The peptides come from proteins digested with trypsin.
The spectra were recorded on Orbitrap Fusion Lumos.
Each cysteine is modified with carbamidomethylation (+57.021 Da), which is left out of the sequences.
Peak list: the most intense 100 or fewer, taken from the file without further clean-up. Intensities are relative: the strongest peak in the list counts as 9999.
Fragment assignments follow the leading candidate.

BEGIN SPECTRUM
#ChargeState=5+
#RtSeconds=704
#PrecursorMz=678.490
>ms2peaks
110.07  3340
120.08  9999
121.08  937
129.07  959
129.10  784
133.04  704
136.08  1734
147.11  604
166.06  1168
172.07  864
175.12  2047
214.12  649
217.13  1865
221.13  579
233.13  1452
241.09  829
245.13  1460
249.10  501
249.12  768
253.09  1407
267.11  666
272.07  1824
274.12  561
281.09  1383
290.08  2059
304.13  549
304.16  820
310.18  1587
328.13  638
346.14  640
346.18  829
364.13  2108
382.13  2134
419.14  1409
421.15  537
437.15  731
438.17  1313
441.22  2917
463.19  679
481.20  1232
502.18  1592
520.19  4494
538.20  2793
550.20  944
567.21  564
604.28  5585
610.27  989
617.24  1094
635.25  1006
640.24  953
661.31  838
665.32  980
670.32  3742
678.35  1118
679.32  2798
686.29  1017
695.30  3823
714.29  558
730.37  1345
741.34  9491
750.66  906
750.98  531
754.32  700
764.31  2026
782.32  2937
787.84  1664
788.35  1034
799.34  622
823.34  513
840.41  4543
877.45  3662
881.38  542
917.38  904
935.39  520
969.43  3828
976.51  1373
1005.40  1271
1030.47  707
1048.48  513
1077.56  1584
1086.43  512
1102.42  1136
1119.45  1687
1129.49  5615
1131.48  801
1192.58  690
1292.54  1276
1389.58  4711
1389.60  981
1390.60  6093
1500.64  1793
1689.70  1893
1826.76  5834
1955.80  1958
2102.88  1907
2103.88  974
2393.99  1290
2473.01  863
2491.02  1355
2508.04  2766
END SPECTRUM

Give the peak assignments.
175.12 [y1], 304.16 [y2], 441.22 [y3], 604.28 [y4], 741.34 [y5], 840.41 [y6], 1129.49 [y8], 1292.54 [y9], 1389.60 [y10], 695.30 [y10^2], 787.84 [y12^2], 1689.70 [y13], 1826.76 [y14], 1955.80 [y15], 2102.88 [y16], 750.66 [y17^3], 2393.99 [y19], 2508.04 [y20], 290.08 [b2], 437.15 [b3], 538.20 [b4], 635.25 [b5], 782.32 [b6], 881.38 [b7], 686.29 [y10-H2O^2], 1500.64 [y11-NH3], 2491.02 [y20-NH3], 272.07 [b2-H2O], 419.14 [b3-H2O], 520.19 [b4-H2O], 617.24 [b5-H2O], 764.31 [b6-H2O], 754.32 [a6], 172.07 [int. NG], 214.12 [int. VN], 217.13 [int. PF-CO], 221.13 [int. FT-CO], 245.13 [int. PF], 249.10 [int. EH-H2O], 249.12 [int. FT], 253.09 [int. HD], 267.11 [int. EH], 346.18 [int. FTP], 364.13 [int. EHD-H2O], 382.13 [int. EHD], 421.15 [int. PYC], 438.17 [int. HDGQ], 550.20 [int. PYCE], 110.07 [imm(H)], 120.08 [imm(F)], 133.04 [imm(C(cam))], 136.08 [imm(Y)], 121.08 [imm(F) M+1], 2103.88 [y16 M+1]

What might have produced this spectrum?
1. ECFTPFVNGSFFEHDGQPYCEVHYHER (confidence 0.99)

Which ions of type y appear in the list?
y1, y2, y3, y4, y5, y6, y8, y9, y10, y12, y13, y14, y15, y16, y17, y19 and y20.

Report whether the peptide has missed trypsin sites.
None were missed.

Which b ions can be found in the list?
b2, b3, b4, b5, b6 and b7.